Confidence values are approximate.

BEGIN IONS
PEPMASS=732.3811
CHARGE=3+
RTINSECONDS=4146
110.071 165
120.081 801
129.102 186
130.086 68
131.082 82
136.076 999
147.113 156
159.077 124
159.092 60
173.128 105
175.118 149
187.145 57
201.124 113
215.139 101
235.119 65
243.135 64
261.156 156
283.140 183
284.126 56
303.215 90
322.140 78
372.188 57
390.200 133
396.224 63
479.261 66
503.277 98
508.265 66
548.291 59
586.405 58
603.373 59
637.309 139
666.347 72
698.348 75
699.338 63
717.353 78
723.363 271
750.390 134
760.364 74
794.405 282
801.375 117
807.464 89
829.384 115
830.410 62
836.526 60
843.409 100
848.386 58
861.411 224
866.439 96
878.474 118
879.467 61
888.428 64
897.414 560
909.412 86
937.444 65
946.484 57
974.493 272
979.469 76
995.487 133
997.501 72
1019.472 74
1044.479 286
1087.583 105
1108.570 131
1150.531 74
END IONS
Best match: DRYLPDTLLLEEC[Trioxidation]GLLRK (0.85); or something unlisted (0.15)
Modifications: trioxidation on C13
Share of listed intensity explained: 31%
Bond coverage: 10 of 17
Order taken from the database: D1-L4, P5-D6, E12-C13, G14-L16
Fragment ions: {"136.076": "Imm-Y", "974.493": "b(8)", "861.411": "b(7)", "129.102": "y(1)-H2O", "147.113": "y(1)", "995.487": "y(8)", "1108.570": "y(9)", "1087.583": "b(9)", "843.409": "b(7)-H2O", "866.439": "y(7)", "303.215": "y(2)", "760.364": "b(6)", "130.086": "y(1)-NH3", "548.291": "b(4)", "586.405": "y(5)"}

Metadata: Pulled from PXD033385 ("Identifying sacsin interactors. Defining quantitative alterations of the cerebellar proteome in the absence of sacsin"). Organisms in this study: Homo sapiens and Mus musculus. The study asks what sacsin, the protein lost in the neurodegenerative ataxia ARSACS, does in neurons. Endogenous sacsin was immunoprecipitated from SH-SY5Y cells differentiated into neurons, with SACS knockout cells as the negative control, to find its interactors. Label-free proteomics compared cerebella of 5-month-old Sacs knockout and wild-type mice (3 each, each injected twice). Experimental condition: strain: C57BL/6; material: cerebellum; genotype: Sacs knockout; extract: whole tissue lysate (8 M urea); method: Orbitrap Exploris 480. Proteolytic enzyme: trypsin. Peptides were fragmented with HCD.